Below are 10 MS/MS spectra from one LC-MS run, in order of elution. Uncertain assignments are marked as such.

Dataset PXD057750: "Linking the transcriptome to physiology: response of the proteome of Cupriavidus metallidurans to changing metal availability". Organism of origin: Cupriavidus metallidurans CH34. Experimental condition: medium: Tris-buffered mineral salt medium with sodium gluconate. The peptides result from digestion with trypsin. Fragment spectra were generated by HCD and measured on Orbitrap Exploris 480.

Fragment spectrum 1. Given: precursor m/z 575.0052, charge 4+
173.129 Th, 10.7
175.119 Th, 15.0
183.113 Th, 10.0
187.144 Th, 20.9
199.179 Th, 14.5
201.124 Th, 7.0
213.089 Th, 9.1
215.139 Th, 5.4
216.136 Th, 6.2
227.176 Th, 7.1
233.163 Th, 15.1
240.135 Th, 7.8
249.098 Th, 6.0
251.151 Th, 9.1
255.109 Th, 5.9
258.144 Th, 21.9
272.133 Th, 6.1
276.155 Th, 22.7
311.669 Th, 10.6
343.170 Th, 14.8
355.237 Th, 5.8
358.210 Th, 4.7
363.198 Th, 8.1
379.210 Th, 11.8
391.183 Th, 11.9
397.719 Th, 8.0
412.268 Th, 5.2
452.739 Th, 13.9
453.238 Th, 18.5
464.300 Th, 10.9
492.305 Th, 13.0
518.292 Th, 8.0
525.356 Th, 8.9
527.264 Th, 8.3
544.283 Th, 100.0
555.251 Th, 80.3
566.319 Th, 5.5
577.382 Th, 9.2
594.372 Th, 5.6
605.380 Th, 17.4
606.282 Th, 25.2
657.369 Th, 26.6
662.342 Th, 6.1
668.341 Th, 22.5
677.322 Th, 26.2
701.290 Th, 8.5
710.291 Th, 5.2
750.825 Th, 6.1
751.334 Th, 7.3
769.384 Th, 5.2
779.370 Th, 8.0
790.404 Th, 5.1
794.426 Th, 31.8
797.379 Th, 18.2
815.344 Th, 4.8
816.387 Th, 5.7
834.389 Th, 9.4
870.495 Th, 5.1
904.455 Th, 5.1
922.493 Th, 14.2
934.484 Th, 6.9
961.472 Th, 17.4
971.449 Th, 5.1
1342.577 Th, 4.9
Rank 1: DRAPDLEVD[Dehydrated]GEM[Oxidation]HGDSALDEK
How sure: 0.50
Also possible: DRAPDLEVDGE[Dehydrated]M[Oxidation]HGDSALDEK [0.30]; other [0.20]
Too few site-determining ions to place the modification firmly.
Organism: Cupriavidus metallidurans | Precursor neutral mass: 2295.992 Da
Identified fragments (first sequence):
555.25 → b5+
276.16 → y2+
668.34 → b6+
258.14 → y2-H2O+
797.38 → b7+
343.17 → b3+
391.18 → y3+
834.39 → y8+
701.29 → y13++
527.26 → a5+
779.37 → b7-H2O+
751.33 → y14++ 13C
750.83 → y14++
272.13 → b2+
662.34 → y6+
255.11 → b2-NH3+
816.39 → y8-H2O+
769.38 → a7+
971.45 → y9+
815.34 → y15++

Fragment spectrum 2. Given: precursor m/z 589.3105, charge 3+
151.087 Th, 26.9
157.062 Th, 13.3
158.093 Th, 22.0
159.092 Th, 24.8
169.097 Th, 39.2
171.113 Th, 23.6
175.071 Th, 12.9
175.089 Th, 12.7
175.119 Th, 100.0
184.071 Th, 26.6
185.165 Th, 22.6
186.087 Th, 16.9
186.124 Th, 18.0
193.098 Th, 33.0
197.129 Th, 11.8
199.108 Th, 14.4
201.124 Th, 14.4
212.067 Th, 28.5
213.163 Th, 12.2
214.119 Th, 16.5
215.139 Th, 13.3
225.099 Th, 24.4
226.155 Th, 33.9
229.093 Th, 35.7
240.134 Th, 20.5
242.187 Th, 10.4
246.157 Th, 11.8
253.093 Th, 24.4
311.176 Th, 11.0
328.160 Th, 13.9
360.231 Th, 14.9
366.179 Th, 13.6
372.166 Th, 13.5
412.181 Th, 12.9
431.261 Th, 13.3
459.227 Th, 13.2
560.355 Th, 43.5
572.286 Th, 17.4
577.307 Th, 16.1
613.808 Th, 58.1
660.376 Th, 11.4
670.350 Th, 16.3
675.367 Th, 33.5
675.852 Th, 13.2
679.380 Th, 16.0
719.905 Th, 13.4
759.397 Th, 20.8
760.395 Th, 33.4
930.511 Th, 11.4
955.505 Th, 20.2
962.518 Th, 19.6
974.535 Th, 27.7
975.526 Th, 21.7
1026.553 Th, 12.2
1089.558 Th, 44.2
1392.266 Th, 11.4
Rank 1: NNVVIHDGELDSLK[Carbamidomethyl]R
How sure: 0.90
Calculated monoisotopic mass: 1764.9119 Da | Error: -1.2 ppm | Cleavages seen: 10 of 14 | Organism: Cupriavidus metallidurans | Precursor neutral mass: 1764.910 Da | Stretches of unproven order: G8-L10, S12-L13
Identified fragments:
175.12 → y1+
613.81 → y10++
1089.56 → y9+
560.36 → y4+
229.09 → b2+
675.37 → y5+
212.07 → b2-NH3+
974.54 → y8+
158.09 → y1-NH3+
670.35 → y11++
360.23 → y2+
328.16 → b3+
366.18 → internal IHD

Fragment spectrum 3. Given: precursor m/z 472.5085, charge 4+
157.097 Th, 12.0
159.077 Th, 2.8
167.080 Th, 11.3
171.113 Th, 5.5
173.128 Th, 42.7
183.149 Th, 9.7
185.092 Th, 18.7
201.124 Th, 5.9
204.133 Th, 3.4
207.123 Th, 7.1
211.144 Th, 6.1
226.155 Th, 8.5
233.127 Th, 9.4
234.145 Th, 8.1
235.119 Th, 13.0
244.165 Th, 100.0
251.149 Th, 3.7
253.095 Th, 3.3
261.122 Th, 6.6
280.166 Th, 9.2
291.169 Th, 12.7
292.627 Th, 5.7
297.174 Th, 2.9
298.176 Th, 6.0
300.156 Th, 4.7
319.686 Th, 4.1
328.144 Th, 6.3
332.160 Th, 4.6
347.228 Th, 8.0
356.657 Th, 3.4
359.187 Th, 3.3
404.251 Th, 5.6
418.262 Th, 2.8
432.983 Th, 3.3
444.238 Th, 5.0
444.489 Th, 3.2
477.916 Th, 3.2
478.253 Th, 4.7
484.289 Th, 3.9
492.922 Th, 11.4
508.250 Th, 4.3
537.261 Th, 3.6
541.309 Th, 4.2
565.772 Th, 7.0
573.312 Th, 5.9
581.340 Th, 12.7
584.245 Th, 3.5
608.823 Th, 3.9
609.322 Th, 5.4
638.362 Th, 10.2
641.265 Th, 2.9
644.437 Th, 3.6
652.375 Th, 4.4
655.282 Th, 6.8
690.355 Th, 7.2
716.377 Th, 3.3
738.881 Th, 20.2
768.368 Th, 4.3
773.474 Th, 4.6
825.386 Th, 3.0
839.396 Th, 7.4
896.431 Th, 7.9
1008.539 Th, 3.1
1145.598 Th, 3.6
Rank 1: LPSLPYAH[Carbamidomethyl]DALAPHISK
How sure: 0.30
Also possible: LPSLPYAHD[Carbamidomethyl]ALAPHISK [0.25]; other [0.45]
Too few site-determining ions to place the modification firmly.
Precursor neutral mass: 1886.005 Da
Identified fragments (first sequence):
738.88 → y13++
581.34 → y5+
291.17 → y5++
492.92 → y13+++
183.15 → a2+
280.17 → b3-H2O+
234.15 → y2+
347.23 → y3+
690.36 → y12++
211.14 → b2+
298.18 → b3+
573.31 → y10++
609.32 → b11-H2O++
444.24 → y16++++
300.16 → internal DAL
332.16 → internal PYA
652.38 → y6+
608.82 → y11++
484.29 → y4+
1145.60 → y10+
444.49 → y16++++ 13C
641.27 → internal PYAH[Carbamidomethyl]D

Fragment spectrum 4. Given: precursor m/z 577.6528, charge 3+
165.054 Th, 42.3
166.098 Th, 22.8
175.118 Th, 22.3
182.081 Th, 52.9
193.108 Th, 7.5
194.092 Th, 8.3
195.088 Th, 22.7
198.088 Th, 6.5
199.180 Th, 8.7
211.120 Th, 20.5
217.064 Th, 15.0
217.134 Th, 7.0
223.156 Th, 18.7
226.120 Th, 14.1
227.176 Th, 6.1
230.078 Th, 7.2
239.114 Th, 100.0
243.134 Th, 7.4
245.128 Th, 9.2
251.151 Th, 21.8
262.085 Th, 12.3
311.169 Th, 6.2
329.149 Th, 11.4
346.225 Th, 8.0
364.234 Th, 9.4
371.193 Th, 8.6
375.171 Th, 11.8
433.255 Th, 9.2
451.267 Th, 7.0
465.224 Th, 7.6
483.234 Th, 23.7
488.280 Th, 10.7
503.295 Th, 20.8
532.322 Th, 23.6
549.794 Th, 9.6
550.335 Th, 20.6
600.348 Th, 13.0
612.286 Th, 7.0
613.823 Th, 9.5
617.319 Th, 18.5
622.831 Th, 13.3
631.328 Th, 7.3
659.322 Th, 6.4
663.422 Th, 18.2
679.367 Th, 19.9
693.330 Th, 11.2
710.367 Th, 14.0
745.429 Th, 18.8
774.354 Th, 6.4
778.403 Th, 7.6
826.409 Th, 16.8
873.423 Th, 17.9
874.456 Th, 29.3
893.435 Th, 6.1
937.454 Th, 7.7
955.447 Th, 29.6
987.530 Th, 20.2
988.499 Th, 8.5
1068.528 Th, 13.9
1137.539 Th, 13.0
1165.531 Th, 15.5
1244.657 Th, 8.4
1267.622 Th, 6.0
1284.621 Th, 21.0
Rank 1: HIISVLLEN[Ammonia-loss]EPGALSR
How sure: 0.75
Also possible: other [0.25]
Precursor neutral mass: 1729.937 Da
Identified fragments:
955.45 → y9+
532.32 → b5-H2O+
175.12 → y1+
251.15 → b2+
503.30 → y5+
550.34 → b5+
223.16 → a2+
663.42 → b6+
826.41 → y8+
226.12 → internal PGA
1068.53 → y10+
600.35 → y6+
364.23 → b3+
433.26 → b4-H2O+
245.13 → y2-NH3+
346.23 → b3-H2O+
451.27 → b4+
217.13 → b4-H2O++

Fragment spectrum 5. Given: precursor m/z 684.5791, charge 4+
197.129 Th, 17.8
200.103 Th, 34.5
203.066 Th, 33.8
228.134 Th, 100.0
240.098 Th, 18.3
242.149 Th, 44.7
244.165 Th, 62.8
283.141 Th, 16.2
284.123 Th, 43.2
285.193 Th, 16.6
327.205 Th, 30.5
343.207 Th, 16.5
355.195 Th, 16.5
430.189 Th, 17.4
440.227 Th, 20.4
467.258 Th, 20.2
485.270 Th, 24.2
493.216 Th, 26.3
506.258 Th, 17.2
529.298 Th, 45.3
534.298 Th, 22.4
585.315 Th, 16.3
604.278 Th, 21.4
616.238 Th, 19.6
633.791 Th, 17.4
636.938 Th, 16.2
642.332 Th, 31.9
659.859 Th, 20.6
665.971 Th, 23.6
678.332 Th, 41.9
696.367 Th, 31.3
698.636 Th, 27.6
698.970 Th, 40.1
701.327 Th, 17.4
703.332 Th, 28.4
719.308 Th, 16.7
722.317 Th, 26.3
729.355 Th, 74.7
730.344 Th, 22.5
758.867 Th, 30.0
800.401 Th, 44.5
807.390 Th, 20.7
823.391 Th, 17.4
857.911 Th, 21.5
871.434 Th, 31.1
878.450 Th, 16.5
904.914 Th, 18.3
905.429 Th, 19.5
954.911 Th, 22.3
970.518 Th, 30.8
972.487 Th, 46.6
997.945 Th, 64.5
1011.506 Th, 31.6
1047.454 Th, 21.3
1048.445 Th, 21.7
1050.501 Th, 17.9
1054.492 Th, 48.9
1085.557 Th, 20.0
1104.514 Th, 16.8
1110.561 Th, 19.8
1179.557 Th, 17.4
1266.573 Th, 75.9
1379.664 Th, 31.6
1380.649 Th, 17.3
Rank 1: DSVGAVVLGEYEHISEGDTVK[Carbamidomethyl]C[Carbamidomethyl]TGR
How sure: 0.75
Also possible: other [0.25]
Precursor neutral mass: 2734.287 Da
Identified fragments:
228.13 → internal VGA
1266.57 → y11+
997.95 → y17++
1054.49 → y18++
284.12 → b3-H2O+
678.33 → y5+
203.07 → b2+
1379.66 → y12+
327.21 → internal VGAV
758.87 → y13++
703.33 → y18+++
493.22 → y4+
904.91 → y15++
1050.50 → y9+
823.39 → y14++
1179.56 → y10+
633.79 → y11++
430.19 → b5+
878.45 → y7+

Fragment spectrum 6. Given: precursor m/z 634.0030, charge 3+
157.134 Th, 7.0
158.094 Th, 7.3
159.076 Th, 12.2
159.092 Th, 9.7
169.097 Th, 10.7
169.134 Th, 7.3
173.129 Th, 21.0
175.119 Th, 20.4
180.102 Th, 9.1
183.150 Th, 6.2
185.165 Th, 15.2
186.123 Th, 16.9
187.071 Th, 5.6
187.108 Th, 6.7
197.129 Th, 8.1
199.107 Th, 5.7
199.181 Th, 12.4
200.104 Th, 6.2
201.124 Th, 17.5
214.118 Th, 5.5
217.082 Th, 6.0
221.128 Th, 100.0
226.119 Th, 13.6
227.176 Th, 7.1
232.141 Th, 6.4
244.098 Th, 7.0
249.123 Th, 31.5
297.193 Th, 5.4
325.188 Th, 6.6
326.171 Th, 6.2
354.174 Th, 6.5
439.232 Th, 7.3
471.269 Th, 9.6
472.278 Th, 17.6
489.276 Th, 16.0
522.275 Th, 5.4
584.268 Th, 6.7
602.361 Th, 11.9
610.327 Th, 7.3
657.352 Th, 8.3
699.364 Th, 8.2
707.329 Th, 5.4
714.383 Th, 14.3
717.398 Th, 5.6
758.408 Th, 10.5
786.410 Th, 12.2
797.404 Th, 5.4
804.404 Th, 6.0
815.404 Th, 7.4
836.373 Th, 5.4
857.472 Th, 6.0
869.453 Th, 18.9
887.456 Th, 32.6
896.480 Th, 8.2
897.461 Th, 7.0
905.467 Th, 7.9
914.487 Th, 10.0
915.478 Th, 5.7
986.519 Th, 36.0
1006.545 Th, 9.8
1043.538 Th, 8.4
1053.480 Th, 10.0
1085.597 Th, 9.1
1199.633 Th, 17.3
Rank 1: no confident match
Precursor neutral mass: 1898.987 Da

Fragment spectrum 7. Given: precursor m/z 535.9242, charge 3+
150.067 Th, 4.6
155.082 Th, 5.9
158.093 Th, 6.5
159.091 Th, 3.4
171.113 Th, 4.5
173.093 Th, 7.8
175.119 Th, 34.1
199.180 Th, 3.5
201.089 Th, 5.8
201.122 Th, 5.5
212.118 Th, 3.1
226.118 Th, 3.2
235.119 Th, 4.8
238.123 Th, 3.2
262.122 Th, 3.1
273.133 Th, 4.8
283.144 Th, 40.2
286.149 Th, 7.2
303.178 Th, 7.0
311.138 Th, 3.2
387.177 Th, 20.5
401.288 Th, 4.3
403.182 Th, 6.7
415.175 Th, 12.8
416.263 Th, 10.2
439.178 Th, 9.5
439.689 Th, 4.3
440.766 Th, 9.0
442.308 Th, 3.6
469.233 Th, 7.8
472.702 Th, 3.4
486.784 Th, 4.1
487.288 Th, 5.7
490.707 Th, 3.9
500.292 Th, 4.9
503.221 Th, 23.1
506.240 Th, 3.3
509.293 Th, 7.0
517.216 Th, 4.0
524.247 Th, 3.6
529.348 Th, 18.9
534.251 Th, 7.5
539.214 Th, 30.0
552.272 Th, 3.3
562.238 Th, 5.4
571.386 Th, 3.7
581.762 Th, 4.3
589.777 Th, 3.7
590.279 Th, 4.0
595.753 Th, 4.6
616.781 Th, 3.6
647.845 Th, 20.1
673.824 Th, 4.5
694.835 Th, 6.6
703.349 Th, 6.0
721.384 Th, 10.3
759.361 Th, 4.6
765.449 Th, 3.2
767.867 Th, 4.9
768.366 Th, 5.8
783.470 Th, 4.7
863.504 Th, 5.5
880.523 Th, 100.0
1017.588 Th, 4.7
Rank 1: AENIYYIGDLIQR plus a calcium ion in place of two protons (+37.947 Da), site not determined
How sure: 0.90
Organism: Cupriavidus metallidurans | Precursor neutral mass: 1604.751 Da
Identified fragments:
175.12 → y1+
529.35 → y4+
416.26 → y3+
173.09 → a2+
469.23 → y11+++
286.15 → y2-NH3+
303.18 → y2+
694.84 → y11-NH3++
158.09 → y1-NH3+
703.35 → y11++
201.09 → b2+
768.37 → y12++ 13C
767.87 → y12++
759.36 → y12-NH3++
590.28 → y9++ 13C
589.78 → y9++

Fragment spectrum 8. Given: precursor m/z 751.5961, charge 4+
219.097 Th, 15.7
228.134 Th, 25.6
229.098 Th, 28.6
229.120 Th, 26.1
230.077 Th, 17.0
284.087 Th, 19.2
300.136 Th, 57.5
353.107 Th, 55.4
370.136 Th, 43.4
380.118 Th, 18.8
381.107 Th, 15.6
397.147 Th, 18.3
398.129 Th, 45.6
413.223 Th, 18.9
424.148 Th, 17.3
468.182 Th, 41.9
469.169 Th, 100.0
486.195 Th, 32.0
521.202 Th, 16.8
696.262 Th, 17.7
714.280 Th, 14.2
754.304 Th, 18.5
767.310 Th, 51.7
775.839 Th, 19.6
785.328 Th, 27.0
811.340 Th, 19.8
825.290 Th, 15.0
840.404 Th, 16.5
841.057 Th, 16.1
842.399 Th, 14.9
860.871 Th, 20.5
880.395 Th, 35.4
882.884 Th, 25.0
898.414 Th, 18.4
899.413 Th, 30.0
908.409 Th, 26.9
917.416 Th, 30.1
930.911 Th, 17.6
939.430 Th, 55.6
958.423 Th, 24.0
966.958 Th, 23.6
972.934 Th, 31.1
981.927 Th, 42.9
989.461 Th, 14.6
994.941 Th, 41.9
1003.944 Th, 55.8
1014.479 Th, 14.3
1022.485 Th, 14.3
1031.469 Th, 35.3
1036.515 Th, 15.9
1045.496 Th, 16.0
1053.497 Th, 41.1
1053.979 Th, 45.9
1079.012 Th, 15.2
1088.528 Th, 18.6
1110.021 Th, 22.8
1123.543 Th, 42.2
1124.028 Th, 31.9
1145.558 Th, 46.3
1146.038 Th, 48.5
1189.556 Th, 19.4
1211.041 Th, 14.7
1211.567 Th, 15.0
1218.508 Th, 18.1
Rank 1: QGDNAPMALVELVDRPEITEAPAEEAAE plus a calcium ion in place of two protons (+37.947 Da), site not determined
How sure: 0.40
Also possible: other [0.60]
Precursor neutral mass: 3002.355 Da
Identified fragments:
469.17 → b5-NH3+
300.14 → internal APM
1003.94 → y18++
939.43 → y17++
767.31 → b8-H2O+
1145.56 → y21++
398.13 → b4-NH3+
468.18 → b5-H2O+
994.94 → y18-H2O++
1053.50 → y19++
880.40 → b9-H2O+
486.20 → b5+
785.33 → b8+
229.12 → internal VE
882.88 → y16++
1110.02 → y20++
775.84 → y14++
284.09 → b3-NH3+
413.22 → internal PMAL
898.41 → b9+
397.15 → b4-H2O+
930.91 → y17-NH3++
230.08 → internal DN
219.10 → y2+
825.29 → y8+
1211.04 → y22++
714.28 → b7+

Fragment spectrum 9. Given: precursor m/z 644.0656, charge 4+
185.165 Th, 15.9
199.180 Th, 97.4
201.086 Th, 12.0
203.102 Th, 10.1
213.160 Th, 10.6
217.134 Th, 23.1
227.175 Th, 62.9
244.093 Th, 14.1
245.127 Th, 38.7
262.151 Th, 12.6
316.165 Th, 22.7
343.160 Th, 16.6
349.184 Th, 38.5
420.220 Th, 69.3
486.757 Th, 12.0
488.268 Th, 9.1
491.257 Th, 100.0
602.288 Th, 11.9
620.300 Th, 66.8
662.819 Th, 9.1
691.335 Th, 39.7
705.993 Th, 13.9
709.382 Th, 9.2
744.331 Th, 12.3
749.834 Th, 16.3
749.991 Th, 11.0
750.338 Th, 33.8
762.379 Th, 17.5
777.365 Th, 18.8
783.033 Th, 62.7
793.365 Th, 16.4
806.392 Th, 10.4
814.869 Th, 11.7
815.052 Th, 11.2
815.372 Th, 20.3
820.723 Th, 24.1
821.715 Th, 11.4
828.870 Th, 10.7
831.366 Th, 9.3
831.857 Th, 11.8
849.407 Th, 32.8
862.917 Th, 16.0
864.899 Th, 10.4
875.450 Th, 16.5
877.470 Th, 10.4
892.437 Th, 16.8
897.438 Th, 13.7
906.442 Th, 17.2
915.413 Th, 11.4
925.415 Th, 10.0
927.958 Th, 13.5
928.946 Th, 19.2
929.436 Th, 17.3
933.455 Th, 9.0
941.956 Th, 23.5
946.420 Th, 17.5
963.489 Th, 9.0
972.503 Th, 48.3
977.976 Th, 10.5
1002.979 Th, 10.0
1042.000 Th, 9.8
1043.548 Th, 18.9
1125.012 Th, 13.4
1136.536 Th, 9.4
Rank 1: ILVDQLSVFAALEGTESAAEAASSR and a calcium ion in place of two protons (+37.947 Da), position not fixed by the fragments
How sure: 0.90
Organism: Cupriavidus metallidurans | Precursor neutral mass: 2572.233 Da
Identified fragments:
491.26 → y5+
199.18 → a2+
420.22 → y4+
620.30 → y6+
227.18 → b2+
691.34 → y7+
245.13 → y2-NH3+
349.18 → y3+
849.41 → y9+
946.42 → y19++
762.38 → y8+
343.16 → internal VDQ
185.17 → internal LV-CO
244.09 → internal DQ
262.15 → y2+
201.09 → internal AE
602.29 → y6-H2O+
213.16 → internal LV

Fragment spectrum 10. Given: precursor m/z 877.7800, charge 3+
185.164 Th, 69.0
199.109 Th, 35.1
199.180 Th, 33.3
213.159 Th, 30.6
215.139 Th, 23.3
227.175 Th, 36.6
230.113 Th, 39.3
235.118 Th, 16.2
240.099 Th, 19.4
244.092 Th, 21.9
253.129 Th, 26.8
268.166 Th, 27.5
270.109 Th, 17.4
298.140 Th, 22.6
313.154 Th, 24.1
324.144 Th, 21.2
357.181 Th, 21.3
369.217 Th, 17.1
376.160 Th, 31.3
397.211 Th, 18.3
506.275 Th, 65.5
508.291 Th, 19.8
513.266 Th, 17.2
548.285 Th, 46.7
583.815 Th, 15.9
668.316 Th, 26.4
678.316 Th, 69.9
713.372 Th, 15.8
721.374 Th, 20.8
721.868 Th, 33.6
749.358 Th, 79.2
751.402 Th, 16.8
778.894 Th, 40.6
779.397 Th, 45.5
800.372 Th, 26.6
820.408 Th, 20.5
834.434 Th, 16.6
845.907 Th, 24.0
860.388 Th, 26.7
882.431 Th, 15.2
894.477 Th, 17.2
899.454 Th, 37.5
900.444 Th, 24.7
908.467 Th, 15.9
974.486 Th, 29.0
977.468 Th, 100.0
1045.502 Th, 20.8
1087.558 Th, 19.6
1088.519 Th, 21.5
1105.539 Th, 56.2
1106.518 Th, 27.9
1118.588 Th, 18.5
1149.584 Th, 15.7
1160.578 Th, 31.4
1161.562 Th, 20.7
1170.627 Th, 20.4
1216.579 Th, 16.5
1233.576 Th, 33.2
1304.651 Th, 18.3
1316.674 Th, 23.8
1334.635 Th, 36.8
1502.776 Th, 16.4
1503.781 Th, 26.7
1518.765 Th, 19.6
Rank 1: IVDNATGEVLTALTQQVEAGDIW[Dioxidation]R
How sure: 0.85
Also possible: other [0.15]
Calculated monoisotopic mass: 2630.3188 Da | Error: -0.2 ppm | Cleavages seen: 12 of 23 | Organism: Cupriavidus metallidurans | Precursor neutral mass: 2630.318 Da | Stretches of unproven order: I1-V2, D3-A5, T6-E8, L10-T11, A12-L13, V17-E18, G20-D21, I22-R24
Identified fragments:
977.47 → y8+
749.36 → y6+
678.32 → y5+
185.16 → a2+
506.28 → y3+
1105.54 → y9+
230.11 → internal TQ
899.45 → b9+
1334.64 → y11+
1233.58 → y10+
376.16 → y2-NH3+
213.16 → b2+
860.39 → y7-H2O+
800.37 → b8+
215.14 → internal LT
244.09 → internal AGD
1088.52 → y9-NH3+
1518.77 → y13+
513.27 → b5+
1216.58 → y10-NH3+
882.43 → b9-NH3+